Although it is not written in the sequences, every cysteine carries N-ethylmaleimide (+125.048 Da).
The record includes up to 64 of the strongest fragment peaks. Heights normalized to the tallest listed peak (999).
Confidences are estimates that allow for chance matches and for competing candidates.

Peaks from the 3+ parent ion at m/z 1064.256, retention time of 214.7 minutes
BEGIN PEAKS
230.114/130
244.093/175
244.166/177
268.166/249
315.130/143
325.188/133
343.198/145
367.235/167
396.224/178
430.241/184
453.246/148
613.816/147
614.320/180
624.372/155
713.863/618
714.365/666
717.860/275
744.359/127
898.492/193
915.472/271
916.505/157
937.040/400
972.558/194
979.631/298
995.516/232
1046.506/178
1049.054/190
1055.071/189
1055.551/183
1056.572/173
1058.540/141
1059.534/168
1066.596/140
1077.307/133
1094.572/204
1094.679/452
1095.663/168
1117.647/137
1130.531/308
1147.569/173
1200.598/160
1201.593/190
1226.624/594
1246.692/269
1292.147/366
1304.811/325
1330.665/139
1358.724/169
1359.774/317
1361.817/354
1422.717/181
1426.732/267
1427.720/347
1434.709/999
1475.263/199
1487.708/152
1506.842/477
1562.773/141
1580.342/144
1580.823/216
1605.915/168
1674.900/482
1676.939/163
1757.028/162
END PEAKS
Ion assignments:
y12: 1434.709
y12++: 717.860
y13: 1562.773
y16++: 915.472
y19++: 1049.054
b9: 979.631
b12: 1304.811
b13: 1361.817
b17: 1757.028
y21-NH3++: 1147.569
b24-H2O++: 1246.692
int(PLG): 268.166
int(LGPG): 325.188
int(PGLQ): 396.224
Sequence: RLGIVDLLVDPLGPGLQPAEQNTIEYLEK
Reliability: 0.60
Could also be: none of these (0.40)
Observed mass: 3189.746 Da

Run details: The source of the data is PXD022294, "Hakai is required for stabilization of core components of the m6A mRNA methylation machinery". The sample analysed here came from Drosophila melanogaster. The study asks how the E3 ubiquitin ligase Hakai contributes to the m6A mRNA methyltransferase complex in Drosophila S2R+ cells. Proteome analyses compared Hakai-depleted cells with lacZ dsRNA control cells using SILAC forward and reverse label swaps, and label-free proteomes were acquired for control knockdowns. Recorded for this sample: strain: S2R+; material: cells; genotype: control knockdown (lacZ dsRNA). The proteins were cleaved with trypsin. Tandem mass spectra were obtained on Q Exactive Plus by means of HCD fragmentation.